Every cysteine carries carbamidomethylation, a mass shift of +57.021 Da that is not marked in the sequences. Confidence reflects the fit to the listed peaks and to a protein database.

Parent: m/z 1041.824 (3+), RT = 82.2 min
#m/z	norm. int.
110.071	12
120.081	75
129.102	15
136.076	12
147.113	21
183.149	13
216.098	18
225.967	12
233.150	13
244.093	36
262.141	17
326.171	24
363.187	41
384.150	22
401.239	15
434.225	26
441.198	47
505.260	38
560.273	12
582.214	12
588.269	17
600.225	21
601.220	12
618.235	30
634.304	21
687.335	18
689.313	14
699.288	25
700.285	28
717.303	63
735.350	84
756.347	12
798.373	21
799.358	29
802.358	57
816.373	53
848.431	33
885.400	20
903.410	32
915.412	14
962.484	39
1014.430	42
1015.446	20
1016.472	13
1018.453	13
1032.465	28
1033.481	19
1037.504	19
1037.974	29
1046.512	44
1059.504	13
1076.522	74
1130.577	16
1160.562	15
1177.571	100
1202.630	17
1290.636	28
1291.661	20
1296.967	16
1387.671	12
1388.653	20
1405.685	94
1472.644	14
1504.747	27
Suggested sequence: NESASEVVSEPLDDFVDLTNNITEAATDK [0.99]
Molecular formula: C131H207N33O55
Monoisotopic mass: 3122.4415 Da
Intensity explained: 78%
Bond coverage: 21 of 28
Precursor neutral mass: 3122.450 Da
Order not fixed by the main ion series: N1-E2, S3-E6, P11-D14
Annotated peaks: imm(F) = 120.081; y_1-H2O = 129.102; y_1 = 147.113; a_2 = 216.098; b_2 = 244.093; y_2 = 262.141; int. PLD = 326.171; y_3 = 363.187; b_4-H2O = 384.150; y_4 = 434.225; int. PLDD = 441.198; y_5 = 505.260; int. PLDDF = 588.269; b_6-H2O = 600.225; b_6 = 618.235; y_6 = 634.304; int. PLDDFV = 687.335; a_7 = 689.313; b_7-H2O = 699.288; b_7-NH3 = 700.285; b_7 = 717.303; y_7 = 735.350; b_8-H2O = 798.373; b_8-NH3 = 799.358; b_8 = 816.373; y_8 = 848.431; b_9-H2O = 885.400; b_9 = 903.410; y_9 = 962.484; b_10-H2O = 1014.430; y_19-H2O(2+) = 1037.504; y_19(2+) = 1046.512; y_10-NH3 = 1059.504; y_10 = 1076.522; y_11 = 1177.571; y_12 = 1290.636; y_13-H2O = 1387.671; y_13-NH3 = 1388.653; y_13 = 1405.685; b_14 = 1472.644; y_14 = 1504.747

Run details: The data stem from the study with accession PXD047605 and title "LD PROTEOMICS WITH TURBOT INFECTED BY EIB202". The sample material stems from Scophthalmus maximus. The sample: material: liver lipid droplets; time: 48 hours post-injection; treatment: PBS injection (control). The proteins underwent trypsin digestion. MS/MS on Q Exactive HF, fragmentation by HCD.